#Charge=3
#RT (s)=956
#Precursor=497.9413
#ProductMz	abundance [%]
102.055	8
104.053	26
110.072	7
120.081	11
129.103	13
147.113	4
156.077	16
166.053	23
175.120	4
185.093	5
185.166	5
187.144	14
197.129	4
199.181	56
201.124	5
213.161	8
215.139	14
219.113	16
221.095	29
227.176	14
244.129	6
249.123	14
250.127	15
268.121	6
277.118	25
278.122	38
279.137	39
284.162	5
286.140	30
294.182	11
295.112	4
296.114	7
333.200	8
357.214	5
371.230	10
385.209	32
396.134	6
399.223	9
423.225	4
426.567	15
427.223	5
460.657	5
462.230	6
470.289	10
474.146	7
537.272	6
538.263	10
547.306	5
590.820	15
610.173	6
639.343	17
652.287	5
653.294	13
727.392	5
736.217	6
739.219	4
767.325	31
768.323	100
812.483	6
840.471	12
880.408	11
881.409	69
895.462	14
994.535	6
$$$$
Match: ITPSVVGFTKTGER 90%
Formula: C66H110N18O21
Precursor error: -4.8 ppm
Intensity explained: 17%
Bonds covered: 7 of 13
Observed mass: 1490.802 Da
Fragment assignments: 102.06 imm. E, 120.08 imm. F, 175.12 y1, 187.14 a2, 197.13 b2-H2O, 215.14 b2, 294.18 b3-H2O, 371.23 a4, 399.22 b4, 426.57 y12+++, 462.23 y4, 547.31 y10++, 590.82 y11++, 639.34 y12++, 895.46 y8, 994.54 y9

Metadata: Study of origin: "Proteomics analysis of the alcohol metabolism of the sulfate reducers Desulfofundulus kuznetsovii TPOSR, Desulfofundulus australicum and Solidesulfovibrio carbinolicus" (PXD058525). Recorded for this sample: organism: Desulfofundulus kuznetsovii; strain: TPOSR; material: cells; genotype: wild type; treatment: electron donor: butanol; dose: 5 mM; medium: sulfate basal medium with cobalt and vitamin B12; time: mid-exponential phase; setting: 55 °C. Enzyme used for proteolysis: trypsin. The instrument was Orbitrap Exploris 480, and the fragmentation method was HCD.